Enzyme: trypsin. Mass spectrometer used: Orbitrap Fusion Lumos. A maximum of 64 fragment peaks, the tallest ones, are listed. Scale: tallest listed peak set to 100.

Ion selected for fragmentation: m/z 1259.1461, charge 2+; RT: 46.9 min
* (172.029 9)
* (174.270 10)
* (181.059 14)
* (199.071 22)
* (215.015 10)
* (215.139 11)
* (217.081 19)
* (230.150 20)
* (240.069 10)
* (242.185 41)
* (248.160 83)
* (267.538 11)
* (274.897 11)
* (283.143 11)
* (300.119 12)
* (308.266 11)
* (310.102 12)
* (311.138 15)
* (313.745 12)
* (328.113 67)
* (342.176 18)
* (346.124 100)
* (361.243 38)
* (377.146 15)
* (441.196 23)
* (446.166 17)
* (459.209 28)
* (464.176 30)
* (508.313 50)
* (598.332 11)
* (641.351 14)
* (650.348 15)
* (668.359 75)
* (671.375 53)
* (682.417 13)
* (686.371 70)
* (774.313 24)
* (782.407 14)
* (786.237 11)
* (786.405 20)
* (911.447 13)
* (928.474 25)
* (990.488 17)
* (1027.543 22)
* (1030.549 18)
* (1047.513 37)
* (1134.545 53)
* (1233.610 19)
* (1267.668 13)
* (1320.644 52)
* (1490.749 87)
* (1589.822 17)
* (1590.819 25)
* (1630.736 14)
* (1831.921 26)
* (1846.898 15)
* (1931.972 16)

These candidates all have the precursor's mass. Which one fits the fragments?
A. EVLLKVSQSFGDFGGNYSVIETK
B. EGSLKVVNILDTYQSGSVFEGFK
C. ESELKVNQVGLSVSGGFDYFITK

Selected: C, ESELKVNQVGLSVSGGFDYFITK. b and y ions that find a matching peak: 1 for A, 0 for B and 19 for C.

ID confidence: confident, 99%
Annotation:
m/z 199.071: b2-H2O
m/z 215.139: IT internal
m/z 217.081: b2
m/z 230.150: y2-H2O
m/z 242.185: LK internal
m/z 248.160: y2
m/z 283.143: YF-CO internal
m/z 311.138: YF internal
m/z 328.113: b3-H2O
m/z 342.176: VNQ internal
m/z 346.124: b3
m/z 361.243: y3
m/z 377.146: GGFD internal
m/z 441.196: b4-H2O
m/z 459.209: b4
m/z 508.313: y4
m/z 668.359: b6-H2O
m/z 671.375: y5
m/z 686.371: b6
m/z 782.407: b7-H2O
m/z 786.405: y6
m/z 911.447: b8-NH3
m/z 928.474: b8
m/z 990.488: y8
m/z 1027.543: b9
m/z 1047.513: y9
m/z 1134.545: y10
m/z 1233.610: y11
m/z 1320.644: y12
m/z 1490.749: y14
m/z 1589.822: y15
m/z 1590.819: y15 iso1
m/z 1831.921: y17